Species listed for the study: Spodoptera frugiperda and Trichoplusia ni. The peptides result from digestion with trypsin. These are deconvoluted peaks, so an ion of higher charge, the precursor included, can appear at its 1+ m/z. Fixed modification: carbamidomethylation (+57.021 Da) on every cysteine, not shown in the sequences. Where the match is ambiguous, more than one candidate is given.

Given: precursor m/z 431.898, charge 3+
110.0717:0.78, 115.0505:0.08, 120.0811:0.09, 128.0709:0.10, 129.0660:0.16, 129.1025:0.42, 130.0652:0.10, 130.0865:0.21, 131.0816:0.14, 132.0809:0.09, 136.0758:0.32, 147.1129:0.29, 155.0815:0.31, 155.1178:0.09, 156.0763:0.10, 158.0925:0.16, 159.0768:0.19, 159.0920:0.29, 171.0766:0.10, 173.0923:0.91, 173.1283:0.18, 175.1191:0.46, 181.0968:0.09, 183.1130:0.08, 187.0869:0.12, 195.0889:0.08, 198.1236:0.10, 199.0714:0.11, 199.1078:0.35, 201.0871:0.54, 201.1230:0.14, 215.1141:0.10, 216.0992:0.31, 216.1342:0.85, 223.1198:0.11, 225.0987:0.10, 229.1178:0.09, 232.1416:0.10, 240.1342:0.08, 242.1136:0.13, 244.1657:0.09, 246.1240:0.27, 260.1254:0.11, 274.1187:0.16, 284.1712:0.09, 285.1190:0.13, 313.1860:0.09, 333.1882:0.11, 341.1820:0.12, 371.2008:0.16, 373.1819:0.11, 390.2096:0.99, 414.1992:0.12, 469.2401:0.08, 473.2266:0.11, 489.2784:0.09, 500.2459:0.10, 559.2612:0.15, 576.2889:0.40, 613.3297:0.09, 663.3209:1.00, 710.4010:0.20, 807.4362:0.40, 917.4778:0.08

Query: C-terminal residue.
Lysine [K].

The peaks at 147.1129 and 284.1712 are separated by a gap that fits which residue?
The separation is 137.0583, consistent with histidine (H) at residue mass 137.0589.

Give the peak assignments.
immonium H (110.07), y1-H2O (129.10), y1-NH3 (130.09), a2 (131.08), y1 (147.11), b2 (159.08), b3-H2O (242.11), b3 (260.13), y2 (284.17), b4-H2O (341.18), y3 (371.20), b5-H2O (469.24), y4 (500.25), y5 (613.33), y7 (807.44), y8-H2O (917.48)

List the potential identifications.
TGTVQPPLESHK
Posterior probability: 0.99

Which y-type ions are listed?
y1, y2, y3, y4, y5 and y7.

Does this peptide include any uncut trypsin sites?
Count: 0.